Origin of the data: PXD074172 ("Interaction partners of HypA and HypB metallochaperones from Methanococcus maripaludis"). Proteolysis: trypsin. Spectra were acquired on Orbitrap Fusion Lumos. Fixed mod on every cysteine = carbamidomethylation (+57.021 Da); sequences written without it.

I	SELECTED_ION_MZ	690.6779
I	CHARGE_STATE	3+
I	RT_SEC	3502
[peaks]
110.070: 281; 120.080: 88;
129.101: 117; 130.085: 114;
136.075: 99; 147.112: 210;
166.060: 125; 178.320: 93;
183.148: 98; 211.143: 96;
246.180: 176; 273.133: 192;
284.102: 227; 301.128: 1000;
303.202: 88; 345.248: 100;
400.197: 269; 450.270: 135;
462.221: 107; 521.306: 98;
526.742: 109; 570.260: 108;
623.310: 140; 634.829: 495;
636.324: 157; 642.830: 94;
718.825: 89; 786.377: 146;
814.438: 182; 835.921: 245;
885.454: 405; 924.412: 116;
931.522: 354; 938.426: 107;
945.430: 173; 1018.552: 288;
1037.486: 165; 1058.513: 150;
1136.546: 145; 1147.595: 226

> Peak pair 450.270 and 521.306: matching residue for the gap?
The gap amounts to 71.036; the matching residue is alanine (A) at residue mass 71.037.

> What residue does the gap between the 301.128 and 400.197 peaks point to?
For a gap of 99.069, the match is valine (V), with residue mass 99.068.

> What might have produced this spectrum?
YHVGSELHESPEALAFGVK, 99%

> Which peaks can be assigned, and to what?
immonium H	110.070
immonium F	120.080
y1-H2O	129.101
y1-NH3	130.085
immonium Y	136.075
y1	147.112
y2	246.180
a2	273.133
b2	301.128
y3	303.202
b3	400.197
y4	450.270
b8++	462.221
y5	521.306
b9++	526.742
b10++	570.260
y18+++	636.324
y12++	642.830
b13++	718.825
b7	786.377
y16++	835.921
y17++	885.454
y9	931.522
y10	1018.552
y11	1147.595